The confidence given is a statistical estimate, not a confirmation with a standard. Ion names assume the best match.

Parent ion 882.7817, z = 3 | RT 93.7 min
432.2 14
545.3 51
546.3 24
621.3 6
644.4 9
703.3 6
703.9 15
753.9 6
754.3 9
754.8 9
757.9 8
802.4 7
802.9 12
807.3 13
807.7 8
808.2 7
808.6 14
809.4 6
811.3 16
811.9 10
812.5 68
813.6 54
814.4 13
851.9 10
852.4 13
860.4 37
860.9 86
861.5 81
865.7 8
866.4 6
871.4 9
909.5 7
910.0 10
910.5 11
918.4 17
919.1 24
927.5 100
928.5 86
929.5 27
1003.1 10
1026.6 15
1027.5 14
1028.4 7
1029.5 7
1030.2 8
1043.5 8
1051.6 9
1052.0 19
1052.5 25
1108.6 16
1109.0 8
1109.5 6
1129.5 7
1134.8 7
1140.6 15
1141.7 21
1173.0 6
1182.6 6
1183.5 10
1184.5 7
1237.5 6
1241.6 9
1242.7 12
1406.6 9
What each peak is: 432.2 y3; 545.3 y4; 546.3 y4 isotope; 621.3 y11++; 644.4 y5; 703.3 b14++; 754.3 b15++; 807.7 y15++; 811.3 b16++; 812.5 y7; 860.9 b17++; 910.5 y8-NH3; 918.4 b18++; 927.5 y8; 1026.6 y9; 1052.0 b21++; 1140.6 y10; 1173.0 y22-H2O++; 1241.6 y11
Putative peptide: AVLSAHDLPEDSGLTNVDPAVLQER (0.90)
Modifications: none
Chemical formula: C113H184N32O41
Calculated monoisotopic mass: 2645.3297 Da
Precursor error: -2.4 ppm
Cleavages seen: 9 of 24
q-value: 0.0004
Protein match: Uncharacterized protein (AB1Y20_017753, A0AB34JQB2)

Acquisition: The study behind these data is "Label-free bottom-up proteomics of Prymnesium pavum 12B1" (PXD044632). Source organism: Prymnesium parvum. Recorded for this sample: strain: 12B1; material: lyophilized cell pellet; extract: tryptic peptides (urea/SDS lysate). enzyme=trypsin. These are CID spectra acquired on Orbitrap Fusion. Low-resolution MS/MS; allow 0.5 m/z on fragment masses.